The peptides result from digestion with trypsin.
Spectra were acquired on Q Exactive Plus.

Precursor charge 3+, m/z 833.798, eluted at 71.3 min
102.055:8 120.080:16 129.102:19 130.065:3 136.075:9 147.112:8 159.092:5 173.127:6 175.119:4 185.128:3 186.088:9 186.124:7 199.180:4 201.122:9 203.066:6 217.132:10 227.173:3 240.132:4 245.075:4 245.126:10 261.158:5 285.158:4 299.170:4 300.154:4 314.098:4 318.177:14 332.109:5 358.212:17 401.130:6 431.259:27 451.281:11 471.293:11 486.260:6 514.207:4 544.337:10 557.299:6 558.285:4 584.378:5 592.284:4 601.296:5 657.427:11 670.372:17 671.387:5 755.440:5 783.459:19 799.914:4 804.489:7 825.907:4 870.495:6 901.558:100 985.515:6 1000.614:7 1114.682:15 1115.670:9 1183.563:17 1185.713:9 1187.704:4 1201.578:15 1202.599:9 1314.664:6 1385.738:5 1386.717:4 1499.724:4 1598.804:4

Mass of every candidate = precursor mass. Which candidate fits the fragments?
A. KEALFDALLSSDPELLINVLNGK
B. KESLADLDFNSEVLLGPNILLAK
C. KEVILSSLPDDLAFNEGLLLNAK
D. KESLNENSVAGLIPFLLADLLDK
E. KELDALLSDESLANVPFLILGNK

Answer: E (KELDALLSDESLANVPFLILGNK).

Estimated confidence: 99%
Identified fragments: y1 at 147.112; y2 at 261.158; y3 at 318.177; y4 at 431.259; y5 at 544.337; y6 at 657.427; y7 at 804.489; y8 at 901.558; y8++ at 451.281; y9 at 1000.614; y10 at 1114.682; y11 at 1185.713; b4 at 486.260; b5 at 557.299; b6 at 670.372; b7 at 783.459; b8 at 870.495; b9 at 985.515; b11 at 1201.578; b11++ at 601.296; b12 at 1314.664; b13 at 1385.738; b15 at 1598.804; b15++ at 799.914; y1-H2O at 129.102; b2-H2O at 240.132; b11-H2O at 1183.563; internal-LS-CO at 173.127; internal-AL at 185.128; internal-AN at 186.088; internal-LL-CO at 199.180; internal-LS at 201.122; internal-SD at 203.066; internal-PF-CO at 217.132; internal-LL at 227.173; internal-DE at 245.075; internal-PF at 245.126; internal-LAN at 299.170; internal-LDA at 300.154; internal-SDE-H2O at 314.098; internal-SDE at 332.109; internal-PFL at 358.212; internal-PFLI at 471.293; internal-PFLIL at 584.378; imm. E at 102.055; imm. F at 120.080